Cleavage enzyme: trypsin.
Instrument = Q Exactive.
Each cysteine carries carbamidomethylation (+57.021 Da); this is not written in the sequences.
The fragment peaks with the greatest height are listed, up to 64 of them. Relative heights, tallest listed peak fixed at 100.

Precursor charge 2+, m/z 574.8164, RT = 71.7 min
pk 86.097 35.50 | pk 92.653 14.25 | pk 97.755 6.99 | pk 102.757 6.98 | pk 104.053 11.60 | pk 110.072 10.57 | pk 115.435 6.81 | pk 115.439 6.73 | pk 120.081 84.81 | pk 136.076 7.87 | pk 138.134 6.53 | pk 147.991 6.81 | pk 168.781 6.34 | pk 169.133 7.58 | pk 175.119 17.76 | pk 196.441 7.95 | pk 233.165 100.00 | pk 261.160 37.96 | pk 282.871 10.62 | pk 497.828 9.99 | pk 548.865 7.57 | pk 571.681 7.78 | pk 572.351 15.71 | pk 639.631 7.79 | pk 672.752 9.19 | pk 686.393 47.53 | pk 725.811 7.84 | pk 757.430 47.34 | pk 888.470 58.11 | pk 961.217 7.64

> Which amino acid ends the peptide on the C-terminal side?
R, that is, arginine.

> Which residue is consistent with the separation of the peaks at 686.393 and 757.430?
The residue mass of alanine (A) is 71.037, which matches the gap of 71.037.

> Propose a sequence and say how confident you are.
{"FLMANGQLVR": "99%"}

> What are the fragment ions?
175.119 (y1); 572.351 (y5); 686.393 (y6); 757.430 (y7); 888.470 (y8); 261.160 (b2); 233.165 (a2); 86.097 (imm L/I); 104.053 (imm M); 120.081 (imm F)

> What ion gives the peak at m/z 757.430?
Assignment for m/z 757.430: y7, i.e. the last 7 residues (ANGQLVR), charge 1+.